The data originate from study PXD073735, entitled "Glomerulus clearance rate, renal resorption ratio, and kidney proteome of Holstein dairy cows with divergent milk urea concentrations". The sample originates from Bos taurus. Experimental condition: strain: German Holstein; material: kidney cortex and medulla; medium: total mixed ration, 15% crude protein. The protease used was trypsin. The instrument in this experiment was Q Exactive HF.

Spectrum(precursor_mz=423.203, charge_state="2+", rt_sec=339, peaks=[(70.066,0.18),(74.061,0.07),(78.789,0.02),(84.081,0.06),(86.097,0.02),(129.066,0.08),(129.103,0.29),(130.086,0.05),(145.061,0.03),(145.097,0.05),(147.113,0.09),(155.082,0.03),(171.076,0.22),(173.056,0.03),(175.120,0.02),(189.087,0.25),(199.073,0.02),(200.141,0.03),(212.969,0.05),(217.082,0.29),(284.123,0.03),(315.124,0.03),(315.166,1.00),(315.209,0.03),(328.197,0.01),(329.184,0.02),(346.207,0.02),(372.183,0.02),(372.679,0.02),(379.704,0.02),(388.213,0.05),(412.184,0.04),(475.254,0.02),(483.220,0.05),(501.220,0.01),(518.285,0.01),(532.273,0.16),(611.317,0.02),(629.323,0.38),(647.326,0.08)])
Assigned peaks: 147.11 (y1); 346.21 (y3); 475.25 (y4); 532.27 (y5); 629.32 (y6); 315.17 (y6(2+)); 372.68 (y7(2+)); 217.08 (b2); 129.10 (y1-18); 130.09 (y1-17); 200.14 (y2-18); 328.20 (y3-18); 329.18 (y3-17); 611.32 (y6-18); 199.07 (b2-18); 74.06 (a1); 189.09 (a2); 155.08 (internal-PG); 284.12 (internal-PGE); 412.18 (internal-PGEQ); 483.22 (internal-PGEQA); 70.07 (imm(P)); 84.08 (imm(K-17))
Ranked matches:
1) TDPGEQAK	almost certain, 99%
Modified residues: none
Chemical formula: C34H56N10O15
Intensity explained: 80%